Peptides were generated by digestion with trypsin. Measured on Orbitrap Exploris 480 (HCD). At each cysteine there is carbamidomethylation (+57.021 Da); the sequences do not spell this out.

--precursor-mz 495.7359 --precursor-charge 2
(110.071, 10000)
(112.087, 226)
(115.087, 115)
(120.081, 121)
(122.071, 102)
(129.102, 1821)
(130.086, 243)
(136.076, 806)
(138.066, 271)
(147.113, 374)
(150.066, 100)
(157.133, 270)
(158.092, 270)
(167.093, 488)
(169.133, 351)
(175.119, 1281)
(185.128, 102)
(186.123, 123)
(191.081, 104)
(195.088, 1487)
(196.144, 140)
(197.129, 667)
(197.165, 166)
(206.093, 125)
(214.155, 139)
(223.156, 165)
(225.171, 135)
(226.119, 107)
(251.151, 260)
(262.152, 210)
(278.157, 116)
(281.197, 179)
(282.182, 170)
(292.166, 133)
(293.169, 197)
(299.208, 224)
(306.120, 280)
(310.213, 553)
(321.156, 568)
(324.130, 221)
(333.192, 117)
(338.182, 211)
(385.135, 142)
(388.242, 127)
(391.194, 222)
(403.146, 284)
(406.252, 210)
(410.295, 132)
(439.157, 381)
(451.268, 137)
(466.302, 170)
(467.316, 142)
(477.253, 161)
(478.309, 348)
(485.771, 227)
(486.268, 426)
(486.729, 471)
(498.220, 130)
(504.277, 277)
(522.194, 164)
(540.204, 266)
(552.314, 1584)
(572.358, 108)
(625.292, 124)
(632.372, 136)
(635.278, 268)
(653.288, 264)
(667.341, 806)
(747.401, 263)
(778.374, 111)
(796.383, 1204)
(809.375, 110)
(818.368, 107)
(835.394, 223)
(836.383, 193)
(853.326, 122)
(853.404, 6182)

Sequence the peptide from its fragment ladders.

Neutral mass 989.457 Da (precursor m/z 495.7359, 2+).

y series read C-terminus first; origin at water plus a proton (19.018):
y1 175.119: +156.101 = R
y2 338.182: +163.063 = Y
y3 451.268: +113.086 = L/I
y4 552.314: +101.046 = T
y5 667.341: +115.027 = D
y6 796.383: +129.042 = E
y7 853.404: +57.021 = G
Intact peptide (MH+) less the final y ion: 137.06 = H

b ladder, read from the N-terminal end, beginning with a proton (1.007):
b2 195.088: +194.081 = a gap consistent with G + H
b3 324.130: +129.042 = E
b4 439.157: +115.027 = D
b5 540.204: +101.047 = T
b6 653.288: +113.084 = L/I
MH+ - H2O - last b ion: 319.17 = a gap consistent with R + Y

HGEDTIYR matches; calculated mass 989.457 Da. Note that the steps do not separate L from I.

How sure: 99%
Assigned peaks: 110.071 [H immonium], 853.404 [y7], 552.314 [y4], 195.088 [b2], 175.119 [y1], 796.383 [y6], 136.076 [Y immonium], 667.341 [y5], 321.156 [y2-NH3], 167.093 [a2], 486.729 [parent-H2O²⁺], 439.157 [b4], 403.146 [GEDT internal], 306.120 [b3-H2O], 158.092 [y1-NH3], 635.278 [b6-H2O], 540.204 [b5], 653.288 [b6], 112.087 [R-NH3 immonium], 835.394 [y7-H2O], 324.130 [b3], 338.182 [y2], 836.383 [y7-NH3], 522.194 [b5-H2O], 451.268 [y3], 625.292 [a6], 778.374 [y6-H2O]